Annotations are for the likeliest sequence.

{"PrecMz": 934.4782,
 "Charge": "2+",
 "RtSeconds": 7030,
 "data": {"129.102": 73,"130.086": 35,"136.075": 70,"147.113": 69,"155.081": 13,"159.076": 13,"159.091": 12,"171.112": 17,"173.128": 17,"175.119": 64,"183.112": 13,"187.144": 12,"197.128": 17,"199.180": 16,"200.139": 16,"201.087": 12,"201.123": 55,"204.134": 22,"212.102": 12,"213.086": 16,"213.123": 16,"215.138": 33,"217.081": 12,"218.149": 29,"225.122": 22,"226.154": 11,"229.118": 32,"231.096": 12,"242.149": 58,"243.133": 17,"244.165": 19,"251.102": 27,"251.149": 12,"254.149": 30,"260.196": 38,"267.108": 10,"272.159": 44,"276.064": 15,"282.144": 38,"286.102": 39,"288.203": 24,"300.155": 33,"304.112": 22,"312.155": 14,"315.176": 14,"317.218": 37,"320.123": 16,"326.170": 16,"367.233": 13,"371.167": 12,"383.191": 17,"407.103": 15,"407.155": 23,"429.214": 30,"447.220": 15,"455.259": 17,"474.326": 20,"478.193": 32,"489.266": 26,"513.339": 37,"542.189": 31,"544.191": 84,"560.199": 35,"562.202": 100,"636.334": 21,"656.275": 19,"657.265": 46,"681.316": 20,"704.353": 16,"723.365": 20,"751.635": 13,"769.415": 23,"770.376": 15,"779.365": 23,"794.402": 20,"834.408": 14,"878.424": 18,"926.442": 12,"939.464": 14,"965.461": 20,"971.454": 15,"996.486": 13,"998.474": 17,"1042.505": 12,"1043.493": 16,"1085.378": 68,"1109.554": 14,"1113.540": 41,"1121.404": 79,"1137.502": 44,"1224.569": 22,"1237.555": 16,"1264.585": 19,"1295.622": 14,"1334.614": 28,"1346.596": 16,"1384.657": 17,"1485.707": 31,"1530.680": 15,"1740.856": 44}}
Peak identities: 147.113: y1 +K | 218.149: y2 +A | 317.218: y3 +V | 834.408: y8 | 971.454: y9 +H | 1042.505: y10 +A | 1113.540: y11 +A | 171.112: b2 +LG | 129.102: y1-18 | 130.086: y1-17 | 200.139: y2-18 | 201.123: y2-17 | 1224.569: y12-17 | 367.233: b4-18
Proposed peptide: LGLTELQAAHEMAEGVAK
Estimated probability: 0.85
Also possible: anything else 0.15
Elemental formula: C80H134N22O27S | Calculated monoisotopic mass: 1866.9509 Da | Share of listed intensity explained: 17% | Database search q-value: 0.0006 | Observed mass: 1866.942 Da | Stretches of unproven order: L1-G2, L3-Q7, E11-G15

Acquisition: The origin of the sample is Schistosoma mansoni. Adult worms perfused from mice at 45 days, fixed in RNAlater, microdissected; sonicated, RapiGest denaturation, reduction/alkylation, trypsin digestion; nano-LC-MS/MS DDA on Q Exactive HF, Orbitrap Fusion (CID/HCD) or Q Exactive (geLC). Sample conditions: material: male head; time: adult, 45 days after mouse infection; sex: male. The proteins were cleaved with trypsin.